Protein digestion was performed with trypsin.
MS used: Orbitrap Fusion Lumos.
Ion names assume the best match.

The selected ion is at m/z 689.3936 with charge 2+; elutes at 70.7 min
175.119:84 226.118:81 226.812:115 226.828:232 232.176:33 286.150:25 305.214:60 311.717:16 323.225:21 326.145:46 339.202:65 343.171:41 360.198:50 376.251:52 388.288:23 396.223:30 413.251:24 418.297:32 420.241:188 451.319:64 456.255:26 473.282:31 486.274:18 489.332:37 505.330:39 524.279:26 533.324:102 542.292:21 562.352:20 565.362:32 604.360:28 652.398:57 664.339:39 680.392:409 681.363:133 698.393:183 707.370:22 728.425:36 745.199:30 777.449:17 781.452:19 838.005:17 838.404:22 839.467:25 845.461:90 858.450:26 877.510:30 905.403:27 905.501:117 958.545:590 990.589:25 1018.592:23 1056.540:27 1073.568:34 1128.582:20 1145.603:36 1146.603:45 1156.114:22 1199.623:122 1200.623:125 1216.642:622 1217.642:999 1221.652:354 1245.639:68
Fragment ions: 175.119 y1 +R; 360.198 y3 +GQ; 473.282 y4 +I; 698.393 y6 +PQ; 845.461 y7 +F; 958.545 y8 +L; 420.241 b1 +[TMTpro]-D; 533.324 b2 +L; 680.392 b3 +F; 777.449 b4 +P; 905.501 b5 +Q; 1018.592 b6 +I; 286.150 y2-NH3; 343.171 y3-NH3; 456.255 y4-NH3; 681.363 y6-NH3; 505.330 a2; 652.398 a3; 877.510 a5; 990.589 a6; 339.202 int. PQI; 396.223 int. PQIG; 524.279 int. PQIGQ; 305.214 intact tag
Shortlist:
1) [TMTpro]-DLFPQIGQR [near certain]
Molecular formula: C56[13C]7H101N15[15N]2O17; Calculated mass: 1376.7737 Da; Intensity explained: 40%; Bond coverage: 7 of 8; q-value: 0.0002; Observed mass: 1376.773 Da